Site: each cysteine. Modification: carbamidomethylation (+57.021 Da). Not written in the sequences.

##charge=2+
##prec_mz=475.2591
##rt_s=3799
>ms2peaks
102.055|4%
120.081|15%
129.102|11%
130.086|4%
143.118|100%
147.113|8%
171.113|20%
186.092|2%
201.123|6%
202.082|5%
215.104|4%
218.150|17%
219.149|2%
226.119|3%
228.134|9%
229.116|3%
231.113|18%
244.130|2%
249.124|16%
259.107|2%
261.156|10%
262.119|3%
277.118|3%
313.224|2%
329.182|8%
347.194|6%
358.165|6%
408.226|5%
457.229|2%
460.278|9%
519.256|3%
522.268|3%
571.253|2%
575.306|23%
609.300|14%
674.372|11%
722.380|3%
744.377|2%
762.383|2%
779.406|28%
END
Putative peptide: GIGLSNFNK (99%)
Mass error: +0.8 ppm; Explained intensity: 63%; Cleavages seen: 7 of 8; Measured neutral mass: 948.504 Da; Residues the ladder does not order: G1-I2
Peak labels:
* 120.081 = imm. F
* 129.102 = y1-18
* 130.086 = y1-17
* 143.118 = a2
* 147.113 = y1
* 171.113 = b2
* 201.123 = int. LS
* 202.082 = int. SN
* 228.134 = b3
* 244.130 = y2-17
* 261.156 = y2
* 262.119 = int. NF
* 408.226 = y3
* 522.268 = y4
* 609.300 = y5
* 722.380 = y6
* 762.383 = y7-17
* 779.406 = y7
Likely co-fragmented peptide: EFVDIEAK (2+, m/z 475.75): y2 218.150, b2 277.118, y3 347.194, y4 460.278, y5 575.306, y6 674.372

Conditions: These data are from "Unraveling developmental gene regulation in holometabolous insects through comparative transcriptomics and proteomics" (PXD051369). This sample is of Bombyx mori origin. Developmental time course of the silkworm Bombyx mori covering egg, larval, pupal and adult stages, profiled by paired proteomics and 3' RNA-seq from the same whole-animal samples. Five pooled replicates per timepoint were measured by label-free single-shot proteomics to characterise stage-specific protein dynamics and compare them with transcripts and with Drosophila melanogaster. Sample conditions: material: whole animal; time: egg, freshly laid (white); stage: egg. Proteolysis was carried out with trypsin. For these measurements the instrument was Orbitrap Exploris 480 and fragmentation was done by HCD.